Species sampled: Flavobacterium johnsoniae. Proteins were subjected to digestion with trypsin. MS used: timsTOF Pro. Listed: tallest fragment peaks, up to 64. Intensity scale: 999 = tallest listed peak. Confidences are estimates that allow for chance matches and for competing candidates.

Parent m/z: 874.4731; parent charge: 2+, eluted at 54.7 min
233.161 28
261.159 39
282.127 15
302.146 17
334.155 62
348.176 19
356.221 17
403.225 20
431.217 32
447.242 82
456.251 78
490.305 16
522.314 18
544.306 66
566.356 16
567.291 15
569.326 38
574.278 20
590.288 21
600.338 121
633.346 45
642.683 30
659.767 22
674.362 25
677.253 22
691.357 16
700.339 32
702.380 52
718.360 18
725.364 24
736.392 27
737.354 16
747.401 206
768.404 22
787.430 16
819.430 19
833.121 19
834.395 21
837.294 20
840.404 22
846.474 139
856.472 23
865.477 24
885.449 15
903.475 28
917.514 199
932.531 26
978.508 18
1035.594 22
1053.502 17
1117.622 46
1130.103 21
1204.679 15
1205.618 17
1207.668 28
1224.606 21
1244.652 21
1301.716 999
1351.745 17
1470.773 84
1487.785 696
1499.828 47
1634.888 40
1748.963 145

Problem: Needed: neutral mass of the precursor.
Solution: It comes to 1746.932 Da, via (m/z − 1.00728) × 2.

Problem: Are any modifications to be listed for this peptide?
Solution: No reportable modification.

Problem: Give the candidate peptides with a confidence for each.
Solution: IFWPSSIAVFGPTTPK
Probability correct: 99%

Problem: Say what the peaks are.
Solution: 233.161 (a2); 261.159 (b2); 334.155 (int FW); 447.242 (b3); 456.251 (int PSSIA); 600.338 (y6); 700.339 (b6-H2O); 718.360 (b6); 747.401 (y7); 846.474 (y8); 865.477 (p-H2O++); 917.514 (y9); 1117.622 (y11); 1204.679 (y12); 1205.618 (b11); 1301.716 (y13); 1470.773 (y14-NH3); 1487.785 (y14); 1634.888 (y15)

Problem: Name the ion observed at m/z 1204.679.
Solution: The ion y12 accounts for m/z 1204.679: the last 12 residues (SSIAVFGPTTPK), charge 1+.

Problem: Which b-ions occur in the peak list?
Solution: b2, b3, b6 and b11.

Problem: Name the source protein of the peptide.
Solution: Nucleoside-diphosphate-sugar epimerase (SAMN05444388_101748, A0A1M5H8S7), residues 113 to 128; it is shared, with other genes numbering 1.